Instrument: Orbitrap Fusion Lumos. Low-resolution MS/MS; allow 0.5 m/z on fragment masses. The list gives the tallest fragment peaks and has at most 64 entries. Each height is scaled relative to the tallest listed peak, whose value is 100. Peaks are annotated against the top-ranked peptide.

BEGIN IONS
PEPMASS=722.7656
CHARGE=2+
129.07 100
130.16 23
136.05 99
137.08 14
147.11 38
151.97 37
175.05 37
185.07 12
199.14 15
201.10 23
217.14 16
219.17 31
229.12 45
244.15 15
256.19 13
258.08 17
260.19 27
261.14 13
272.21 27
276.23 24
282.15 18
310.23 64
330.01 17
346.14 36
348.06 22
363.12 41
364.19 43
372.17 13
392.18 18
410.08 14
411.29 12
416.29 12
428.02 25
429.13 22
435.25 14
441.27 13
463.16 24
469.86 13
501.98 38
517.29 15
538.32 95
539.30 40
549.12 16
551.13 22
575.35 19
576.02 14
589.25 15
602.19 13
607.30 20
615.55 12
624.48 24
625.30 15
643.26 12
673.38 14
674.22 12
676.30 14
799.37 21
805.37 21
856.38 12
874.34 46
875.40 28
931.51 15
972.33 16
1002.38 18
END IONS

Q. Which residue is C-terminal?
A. R = arginine.

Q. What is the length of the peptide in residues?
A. The peptide has 11 residues.

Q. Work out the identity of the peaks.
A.
- y1, 175.05
- y3, 363.12
- y5, 607.30
- y10²⁺, 673.38
- y5-H2O, 589.25
- y6-H3PO4, 676.30
- y7-H3PO4, 805.37
- y8-H3PO4, 972.33
- b2-H2O, 229.12
- a2, 219.17

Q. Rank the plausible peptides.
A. VFKS[Phospho]ES[Phospho]EDGMR, probability 0.99

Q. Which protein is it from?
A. Sodium channel protein type 8 subunit alpha (Scn8a, Q9WTU3), residues 515 to 525.